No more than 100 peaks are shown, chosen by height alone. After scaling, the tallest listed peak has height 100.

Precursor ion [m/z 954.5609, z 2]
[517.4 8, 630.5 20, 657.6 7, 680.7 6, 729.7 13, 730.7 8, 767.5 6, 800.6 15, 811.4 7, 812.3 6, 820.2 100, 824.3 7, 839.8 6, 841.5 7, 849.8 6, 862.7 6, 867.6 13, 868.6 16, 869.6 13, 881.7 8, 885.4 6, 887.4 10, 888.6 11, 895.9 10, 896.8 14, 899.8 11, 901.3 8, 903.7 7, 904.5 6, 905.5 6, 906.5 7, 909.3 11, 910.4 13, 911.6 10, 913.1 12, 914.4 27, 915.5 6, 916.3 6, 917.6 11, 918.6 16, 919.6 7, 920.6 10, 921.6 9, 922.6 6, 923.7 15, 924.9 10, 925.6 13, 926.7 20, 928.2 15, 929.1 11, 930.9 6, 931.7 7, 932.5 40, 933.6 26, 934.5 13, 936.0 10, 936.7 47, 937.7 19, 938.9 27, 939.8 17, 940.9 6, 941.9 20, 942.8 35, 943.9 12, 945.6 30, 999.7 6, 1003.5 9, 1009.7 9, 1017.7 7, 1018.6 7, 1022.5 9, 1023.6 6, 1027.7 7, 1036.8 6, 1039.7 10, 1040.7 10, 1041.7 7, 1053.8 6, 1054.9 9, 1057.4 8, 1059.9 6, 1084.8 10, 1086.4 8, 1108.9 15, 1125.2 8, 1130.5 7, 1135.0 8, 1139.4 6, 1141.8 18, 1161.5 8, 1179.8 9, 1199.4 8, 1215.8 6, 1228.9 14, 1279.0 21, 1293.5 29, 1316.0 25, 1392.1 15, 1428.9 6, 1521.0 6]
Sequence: VAVPLLSSGGQVAVLELQK
P(correct): 0.99
Also possible: n/a
PTMs: none
Calculated mass: 1907.1092 Da
Error: -1.0 ppm
Bond coverage: 12 of 18
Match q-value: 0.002
Protein match: Coronin-7 (Coro7, Q9D2V7)
Taxon: Mus musculus
Order taken from the database: V1-V3, P4-L5, G10-Q11, L17-K19
Interpreted peaks: y16 2+ at 820.2; precursor-H2O 2+ at 945.6; y13 at 1316.0; b14 at 1279.0; y5 at 630.5; y11 at 1141.8; y7 at 800.6; b12 at 1108.9; b15 at 1392.1; y12 at 1228.9; y6 at 729.7; y8 at 899.8; y10 at 1084.8; b13 at 1179.8; b11 at 1009.7; y6 isotope at 730.7; y4 at 517.4; b7 at 680.7; b16 at 1521.0; y14 at 1428.9

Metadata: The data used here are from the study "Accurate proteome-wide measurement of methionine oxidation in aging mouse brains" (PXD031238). The sample analysed here came from Mus musculus. Sample details: strain: C57BL/6; material: brain cortex. The protein sample was treated with trypsin for digestion. Fragmentation by CID; spectra measured on Orbitrap Fusion Lumos. Fragment m/z values are accurate only to about 0.5.